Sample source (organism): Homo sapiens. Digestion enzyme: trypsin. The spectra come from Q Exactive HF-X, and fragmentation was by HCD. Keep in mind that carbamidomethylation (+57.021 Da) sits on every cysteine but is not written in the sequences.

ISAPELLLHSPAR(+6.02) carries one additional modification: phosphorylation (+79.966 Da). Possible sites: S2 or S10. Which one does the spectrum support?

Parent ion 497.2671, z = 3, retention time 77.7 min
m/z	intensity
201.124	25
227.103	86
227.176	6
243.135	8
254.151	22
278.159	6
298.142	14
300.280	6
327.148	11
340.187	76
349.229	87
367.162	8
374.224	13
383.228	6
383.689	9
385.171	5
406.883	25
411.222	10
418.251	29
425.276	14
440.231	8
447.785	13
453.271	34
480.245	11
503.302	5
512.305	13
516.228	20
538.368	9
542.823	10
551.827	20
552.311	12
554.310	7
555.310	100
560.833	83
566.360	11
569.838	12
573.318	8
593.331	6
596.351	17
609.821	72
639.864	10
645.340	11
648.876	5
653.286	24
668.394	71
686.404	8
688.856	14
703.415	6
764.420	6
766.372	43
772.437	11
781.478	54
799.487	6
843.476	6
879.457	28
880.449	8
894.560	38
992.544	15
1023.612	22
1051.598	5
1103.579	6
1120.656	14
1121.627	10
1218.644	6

S10 fits y10++ at 609.821, y6 at 766.372 and y7 at 879.457; the alternative, S2, fails to. Answer: S10 (ISAPELLLHS(+79.97)PAR(+6.02)).

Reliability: confident
Fragment assignments:
ion	m/z
b2	201.124
internal PE	227.103
internal LL	227.176
internal EL	243.135
b3-H2O	254.151
y5-H3PO4++	278.159
internal APE	298.142
y5++	327.148
internal PEL	340.187
y3	349.229
y6++	383.689
internal SAPE	385.171
y10+++	406.883
internal APEL	411.222
y4-H3PO4	418.251
y7++	440.231
y8-H3PO4++	447.785
internal PELL	453.271
b5-H2O	480.245
y9-H3PO4++	512.305
y4	516.228
y5-H3PO4	555.310
y10-H3PO4++	560.833
b6-H2O	593.331
y11-H3PO4++	596.351
y10++	609.821
y12-H3PO4++	639.864
y11++	645.340
y5	653.286
y6-H3PO4	668.394
y12++	688.856
internal PELLLH	703.415
y6	766.372
y7-H3PO4	781.478
y7	879.457
y8-H3PO4	894.560
y8	992.544
y9-H3PO4	1023.612
y9-H2O	1103.579
y10-H3PO4	1120.656
y10	1218.644